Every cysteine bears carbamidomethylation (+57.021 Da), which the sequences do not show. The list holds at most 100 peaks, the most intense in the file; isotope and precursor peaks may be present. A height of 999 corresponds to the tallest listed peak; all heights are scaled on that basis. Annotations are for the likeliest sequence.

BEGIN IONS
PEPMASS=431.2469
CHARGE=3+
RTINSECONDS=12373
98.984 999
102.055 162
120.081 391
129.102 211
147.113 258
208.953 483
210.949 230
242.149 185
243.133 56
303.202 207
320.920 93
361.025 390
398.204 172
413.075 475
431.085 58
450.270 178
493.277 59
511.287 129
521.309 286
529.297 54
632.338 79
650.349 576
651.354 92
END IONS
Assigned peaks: 147.11: y1 | 303.20: y3 | 450.27: y4 | 521.31: y5 | 650.35: y6 | 242.15: b2 | 529.30: b5 | 129.10: y1-18 | 632.34: y6-18 | 398.20: b4-18 | 511.29: b5-18 | 243.13: internal IE | 102.06: imm E | 120.08: imm F | 651.35: y6 iso1
Putative peptide: QLSSIIEAFGVK (99%)
Modified residues: none
Chemical formula: C59H98N14O18
Calculated monoisotopic mass: 1290.7184 Da
Error: +0.4 ppm
Organism: Pseudomonas putida
Measured neutral mass: 1290.719 Da
Residues the ladder does not order: Q1-L2, S3-I5, G10-V11

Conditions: Species of origin: Pseudomonas putida KT2440. Sample details: strain: PaW85 (KT2440 isogenic); material: whole cells; genotype: rluA deletion; medium: M9 glucose + casamino acids; time: mid-log phase. Digested with trypsin. Mass spectrometer: LTQ Orbitrap XL.